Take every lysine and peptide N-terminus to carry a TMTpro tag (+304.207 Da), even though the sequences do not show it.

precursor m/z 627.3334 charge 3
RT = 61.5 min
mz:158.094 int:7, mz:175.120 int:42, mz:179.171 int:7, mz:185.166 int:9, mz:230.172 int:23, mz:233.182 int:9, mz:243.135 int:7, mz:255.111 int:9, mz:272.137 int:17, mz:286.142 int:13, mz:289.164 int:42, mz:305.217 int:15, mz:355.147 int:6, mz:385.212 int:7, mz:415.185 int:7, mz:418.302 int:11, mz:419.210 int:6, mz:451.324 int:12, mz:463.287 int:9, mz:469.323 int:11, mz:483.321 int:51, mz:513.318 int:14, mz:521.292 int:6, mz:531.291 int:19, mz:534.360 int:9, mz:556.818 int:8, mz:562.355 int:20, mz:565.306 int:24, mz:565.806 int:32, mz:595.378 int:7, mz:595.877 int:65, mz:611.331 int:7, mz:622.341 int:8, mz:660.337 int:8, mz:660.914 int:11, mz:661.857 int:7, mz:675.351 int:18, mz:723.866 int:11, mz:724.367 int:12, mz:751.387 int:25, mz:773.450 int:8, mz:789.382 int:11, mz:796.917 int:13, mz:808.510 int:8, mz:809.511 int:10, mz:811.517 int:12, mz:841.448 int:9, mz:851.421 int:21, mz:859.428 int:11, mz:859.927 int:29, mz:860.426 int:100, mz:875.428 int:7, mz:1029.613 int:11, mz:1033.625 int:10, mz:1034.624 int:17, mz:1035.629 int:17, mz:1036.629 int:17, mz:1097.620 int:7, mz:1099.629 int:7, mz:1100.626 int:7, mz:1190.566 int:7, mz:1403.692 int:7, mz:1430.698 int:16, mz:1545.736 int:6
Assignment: ESTELRAEEIENR
Estimated confidence: 0.99
Modified residues: only the fixed ones | Molecular formula: C71[13C]7H131N21[15N]2O30 | Calculated mass: 1878.9608 Da | Precursor mass error: +9.3 ppm | Explained intensity: 40% | Bonds covered: 10 of 12 | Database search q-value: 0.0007 | Taxon: Mus musculus | Measured neutral mass: 1878.978 Da
Fragment matches:
mz:158.094 int:7 = y(1)-NH3, mz:175.120 int:42 = y(1), mz:179.171 int:7 = ?, mz:185.166 int:9 = ?, mz:230.172 int:23 = ?, mz:233.182 int:9 = ?, mz:243.135 int:7 = ?, mz:255.111 int:9 = ?, mz:272.137 int:17 = y(2)-NH3, mz:286.142 int:13 = ?, mz:289.164 int:42 = y(2), mz:305.217 int:15 = whole tag, mz:355.147 int:6 = ?, mz:385.212 int:7 = ?, mz:415.185 int:7 = ?, mz:418.302 int:11 = ?, mz:419.210 int:6 = ?, mz:451.324 int:12 = ?, mz:463.287 int:9 = ?, mz:469.323 int:11 = ?, mz:483.321 int:51 = ?, mz:513.318 int:14 = ?, mz:521.292 int:6 = b(2), mz:531.291 int:19 = y(4), mz:534.360 int:9 = ?, mz:556.818 int:8 = ?, mz:562.355 int:20 = ?, mz:565.306 int:24 = y(9)(2+), mz:565.806 int:32 = y(9)(2+) M+1, mz:595.378 int:7 = ?, mz:595.877 int:65 = ?, mz:611.331 int:7 = ?, mz:622.341 int:8 = b(3), mz:660.337 int:8 = y(5), mz:660.914 int:11 = ?, mz:661.857 int:7 = ?, mz:675.351 int:18 = b(9)(2+), mz:723.866 int:11 = y(12)(2+), mz:724.367 int:12 = y(12)(2+) M+1, mz:751.387 int:25 = b(4), mz:773.450 int:8 = ?, mz:789.382 int:11 = y(6), mz:796.917 int:13 = ?, mz:808.510 int:8 = ?, mz:809.511 int:10 = ?, mz:811.517 int:12 = ?, mz:841.448 int:9 = ?, mz:851.421 int:21 = ?, mz:859.428 int:11 = ?, mz:859.927 int:29 = ?, mz:860.426 int:100 = y(7), mz:875.428 int:7 = ?, mz:1029.613 int:11 = ?, mz:1033.625 int:10 = ?, mz:1034.624 int:17 = ?, mz:1035.629 int:17 = ?, mz:1036.629 int:17 = ?, mz:1097.620 int:7 = ?, mz:1099.629 int:7 = ?, mz:1100.626 int:7 = ?, mz:1190.566 int:7 = ?, mz:1403.692 int:7 = ?, mz:1430.698 int:16 = ?, mz:1545.736 int:6 = ?

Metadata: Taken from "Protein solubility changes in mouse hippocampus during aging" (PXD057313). Source species: Mus musculus. Digestion protease: trypsin. Instrument: Orbitrap Exploris 480 (fragmentation by HCD).